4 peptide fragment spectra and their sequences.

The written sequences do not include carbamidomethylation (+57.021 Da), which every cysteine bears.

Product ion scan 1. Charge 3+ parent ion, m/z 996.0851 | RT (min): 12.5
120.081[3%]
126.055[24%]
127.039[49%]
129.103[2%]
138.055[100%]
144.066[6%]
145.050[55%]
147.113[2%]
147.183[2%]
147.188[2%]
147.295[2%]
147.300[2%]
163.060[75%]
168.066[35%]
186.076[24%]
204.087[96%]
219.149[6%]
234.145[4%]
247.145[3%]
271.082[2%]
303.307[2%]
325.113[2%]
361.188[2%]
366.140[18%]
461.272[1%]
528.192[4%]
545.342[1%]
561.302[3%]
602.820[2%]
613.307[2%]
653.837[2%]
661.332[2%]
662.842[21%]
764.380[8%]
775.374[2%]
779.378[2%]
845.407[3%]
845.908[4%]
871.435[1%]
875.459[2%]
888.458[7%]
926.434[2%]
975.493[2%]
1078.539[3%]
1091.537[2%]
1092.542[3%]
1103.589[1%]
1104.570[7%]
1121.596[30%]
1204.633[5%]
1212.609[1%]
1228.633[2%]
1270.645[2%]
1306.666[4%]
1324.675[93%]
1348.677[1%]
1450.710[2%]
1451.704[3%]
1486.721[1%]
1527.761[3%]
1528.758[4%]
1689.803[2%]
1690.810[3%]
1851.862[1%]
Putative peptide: VFNGKDN[+1864.6342]ISK
P(correct): 90%
Theoretical neutral mass: 2985.2218 Da
Mass error: +3.9 ppm
From protein: Platelet glycoprotein 4 (Cd36, Q08857)
Location: 214-223
Fragment matches:
120.08	Imm-F
129.10	y1-H2O
138.06	oxonium HexNAc fragment
144.07	oxonium HexNAc fragment
147.11	y1
168.07	oxonium HexNAc-2H2O
186.08	oxonium HexNAc-H2O
204.09	oxonium HexNAc
219.15	a2
234.15	y2
247.15	b2
361.19	b3
366.14	oxonium HexHexNAc
461.27	y4
528.19	oxonium Hex2HexNAc
561.30	Y0 2+
661.33	b6
662.84	Y1 2+
764.38	Y2 2+
775.37	b7
845.41	Y3 2+
845.91	Y3 2+ 13C
871.44	b8-NH3
875.46	y8
888.46	b8
926.43	Y4 2+
975.49	b9
1121.60	Y0
1324.68	Y1
1527.76	Y2
1528.76	Y2 13C
1689.80	Y3
1690.81	Y3 13C
1851.86	Y4

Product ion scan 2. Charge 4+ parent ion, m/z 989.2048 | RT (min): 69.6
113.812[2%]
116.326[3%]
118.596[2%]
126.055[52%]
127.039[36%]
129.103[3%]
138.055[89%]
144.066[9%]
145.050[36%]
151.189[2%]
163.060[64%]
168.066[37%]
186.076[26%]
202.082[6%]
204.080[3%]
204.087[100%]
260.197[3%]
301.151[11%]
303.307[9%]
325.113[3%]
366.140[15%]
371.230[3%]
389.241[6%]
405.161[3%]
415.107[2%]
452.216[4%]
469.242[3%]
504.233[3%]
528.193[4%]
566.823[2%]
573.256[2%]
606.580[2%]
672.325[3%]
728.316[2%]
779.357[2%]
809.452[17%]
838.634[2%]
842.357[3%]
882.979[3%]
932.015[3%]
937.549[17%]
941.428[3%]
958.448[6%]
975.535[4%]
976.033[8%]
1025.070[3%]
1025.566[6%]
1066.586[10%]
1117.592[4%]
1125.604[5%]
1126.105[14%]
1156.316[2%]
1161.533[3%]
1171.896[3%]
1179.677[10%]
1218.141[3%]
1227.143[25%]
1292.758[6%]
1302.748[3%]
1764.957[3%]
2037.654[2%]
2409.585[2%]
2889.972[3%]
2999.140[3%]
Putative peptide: SN[+1702.5813]VSVEENVILEKPSHVELK selected as M+1
P(correct): 90%
Theoretical neutral mass: 3951.7717 Da
From protein: Embigin (Emb, P21995)
Location: 69-88
Fragment matches:
129.10	y1-H2O
138.06	oxonium HexNAc fragment
144.07	oxonium HexNAc fragment
168.07	oxonium HexNAc-2H2O
186.08	oxonium HexNAc-H2O
202.08	b2
204.09	oxonium HexNAc
260.20	y2
301.15	b3
366.14	oxonium HexHexNAc
371.23	y3-H2O
389.24	y3
469.24	b5-H2O
528.19	oxonium Hex2HexNAc
728.32	b7-NH3
809.45	y7
842.36	b8-NH3
932.02	y16 2+
937.55	y8
941.43	b9-NH3
958.45	b9
975.54	y17 2+
976.03	y17 2+ 13C
1025.07	y18 2+
1025.57	y18 2+ 13C
1066.59	y9
1125.60	Y0 2+
1126.11	Y0 2+ 13C
1179.68	y10
1227.14	Y1 2+
1292.76	y11

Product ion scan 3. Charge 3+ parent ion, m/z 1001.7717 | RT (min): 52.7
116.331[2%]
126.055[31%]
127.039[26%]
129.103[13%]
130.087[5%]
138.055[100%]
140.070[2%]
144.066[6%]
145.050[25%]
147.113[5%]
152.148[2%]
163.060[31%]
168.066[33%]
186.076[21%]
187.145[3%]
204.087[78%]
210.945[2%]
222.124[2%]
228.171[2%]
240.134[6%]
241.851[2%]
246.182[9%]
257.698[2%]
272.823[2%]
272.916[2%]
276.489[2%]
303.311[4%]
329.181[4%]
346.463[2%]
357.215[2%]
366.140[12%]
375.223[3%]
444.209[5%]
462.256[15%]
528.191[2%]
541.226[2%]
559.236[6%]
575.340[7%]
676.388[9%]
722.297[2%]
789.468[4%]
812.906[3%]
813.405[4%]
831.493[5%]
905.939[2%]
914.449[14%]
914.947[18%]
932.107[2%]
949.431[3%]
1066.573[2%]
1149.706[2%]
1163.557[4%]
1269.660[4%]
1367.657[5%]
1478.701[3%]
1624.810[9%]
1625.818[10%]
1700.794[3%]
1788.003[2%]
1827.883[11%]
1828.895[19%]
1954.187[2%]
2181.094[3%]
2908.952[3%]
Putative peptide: KEADDYN[+1378.4757]LTISEVK
P(correct): 90%
Theoretical neutral mass: 3002.2749 Da
Mass error: +6.1 ppm
From protein: Mucin-1 (Muc1, Q02496)
Location: 502-515
Fragment matches:
129.10	y1-H2O
130.09	y1-NH3
138.06	oxonium HexNAc fragment
144.07	oxonium HexNAc fragment
147.11	y1
168.07	oxonium HexNAc-2H2O
186.08	oxonium HexNAc-H2O
204.09	oxonium HexNAc
228.17	y2-H2O
240.13	b2-H2O
246.18	y2
329.18	b3
357.22	y3-H2O
366.14	oxonium HexHexNAc
375.22	y3
444.21	b4
462.26	y4
528.19	oxonium Hex2HexNAc
541.23	b5-H2O
559.24	b5
575.34	y5
676.39	y6
722.30	b6
789.47	y7
812.91	Y0 2+
813.41	Y0 2+ 13C
914.45	Y1 2+
914.95	Y1 2+ 13C
949.43	b8
1066.57	y9
1163.56	b10
1367.66	y12
1478.70	b13
1624.81	Y0
1625.82	Y0 13C
1827.88	Y1
1828.90	Y1 13C

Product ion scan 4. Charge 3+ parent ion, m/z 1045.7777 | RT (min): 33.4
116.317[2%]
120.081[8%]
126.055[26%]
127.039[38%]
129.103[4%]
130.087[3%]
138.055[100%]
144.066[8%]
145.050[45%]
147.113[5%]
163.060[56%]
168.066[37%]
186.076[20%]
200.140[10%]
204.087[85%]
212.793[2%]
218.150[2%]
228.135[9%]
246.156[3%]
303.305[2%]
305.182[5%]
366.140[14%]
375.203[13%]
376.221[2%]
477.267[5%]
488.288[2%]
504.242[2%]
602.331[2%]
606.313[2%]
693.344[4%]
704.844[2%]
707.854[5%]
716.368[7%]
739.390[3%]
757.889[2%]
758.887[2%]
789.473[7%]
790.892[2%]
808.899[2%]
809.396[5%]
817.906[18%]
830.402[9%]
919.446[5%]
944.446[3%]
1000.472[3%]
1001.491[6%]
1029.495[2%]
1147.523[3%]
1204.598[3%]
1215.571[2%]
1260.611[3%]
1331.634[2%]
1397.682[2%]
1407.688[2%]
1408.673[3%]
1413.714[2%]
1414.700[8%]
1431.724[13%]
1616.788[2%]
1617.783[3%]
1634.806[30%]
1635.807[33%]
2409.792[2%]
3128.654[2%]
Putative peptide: NLFLN[+1702.5813]HSETASAK selected as M+1
P(correct): 90%
Theoretical neutral mass: 3133.2967 Da
From protein: Haptoglobin (Hp, Q61646)
Location: 144-156
Fragment matches:
120.08	Imm-F
129.10	y1-H2O
130.09	y1-NH3
138.06	oxonium HexNAc fragment
144.07	oxonium HexNAc fragment
147.11	y1
168.07	oxonium HexNAc-2H2O
186.08	oxonium HexNAc-H2O
200.14	a2
204.09	oxonium HexNAc
218.15	y2
228.14	b2
305.18	y3
366.14	oxonium HexHexNAc
375.20	b3
376.22	y4
477.27	y5
488.29	b4
602.33	b5
606.31	y6
693.34	y7
716.37	Y0 2+
739.39	b6
809.40	b7-NH3
817.91	Y1 2+
830.40	y8
919.45	Y2 2+
944.45	y9
1000.47	Y3 2+
1204.60	y11
1431.72	Y0
1634.81	Y1
1635.81	Y1 13C

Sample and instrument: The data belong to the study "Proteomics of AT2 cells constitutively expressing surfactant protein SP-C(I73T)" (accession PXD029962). The analysed material came from Mus musculus. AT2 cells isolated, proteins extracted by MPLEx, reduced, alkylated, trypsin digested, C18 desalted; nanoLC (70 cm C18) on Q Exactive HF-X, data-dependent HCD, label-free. Protease: trypsin. Precursor fragmentation: HCD.